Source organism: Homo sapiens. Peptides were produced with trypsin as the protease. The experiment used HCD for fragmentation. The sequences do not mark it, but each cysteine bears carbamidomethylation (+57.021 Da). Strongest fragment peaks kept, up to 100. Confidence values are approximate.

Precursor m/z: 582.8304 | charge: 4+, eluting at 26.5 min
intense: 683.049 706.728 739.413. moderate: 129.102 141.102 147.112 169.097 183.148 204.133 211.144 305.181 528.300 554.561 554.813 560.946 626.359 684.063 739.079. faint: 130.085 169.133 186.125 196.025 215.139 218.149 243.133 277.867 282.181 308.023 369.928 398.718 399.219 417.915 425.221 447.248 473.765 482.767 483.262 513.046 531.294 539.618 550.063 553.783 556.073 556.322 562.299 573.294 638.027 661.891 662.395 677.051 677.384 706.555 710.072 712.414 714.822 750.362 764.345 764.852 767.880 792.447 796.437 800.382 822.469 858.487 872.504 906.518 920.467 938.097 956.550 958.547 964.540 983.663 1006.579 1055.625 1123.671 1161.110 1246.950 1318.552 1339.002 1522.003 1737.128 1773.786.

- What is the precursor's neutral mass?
  2327.292 Da, i.e. (m/z − 1.00728) × 4.

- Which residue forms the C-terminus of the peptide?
  Lysine, K.

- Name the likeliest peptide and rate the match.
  {"LPAPTRTPATAPVPARAQGAVTGK": "99%"}

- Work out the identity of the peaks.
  {"683.049": "y21+++", "706.728": "y22+++", "739.413": "y16-NH3++", "739.079": "y23+++", "626.359": "y13++", "554.561": "y23++++", "528.300": "y11++", "169.097": "internal PA", "554.813": "y23++++ iso1", "141.102": "internal PA-CO", "211.144": "b2+", "147.112": "y1+", "204.133": "y2+", "183.148": "a2+", "129.102": "y1-H2O+", "305.181": "y3+", "677.384": "b14-NH3++", "282.181": "b3+", "130.085": "y1-NH3+", "531.294": "y17+++", "958.547": "y10+", "186.125": "y2-H2O+"}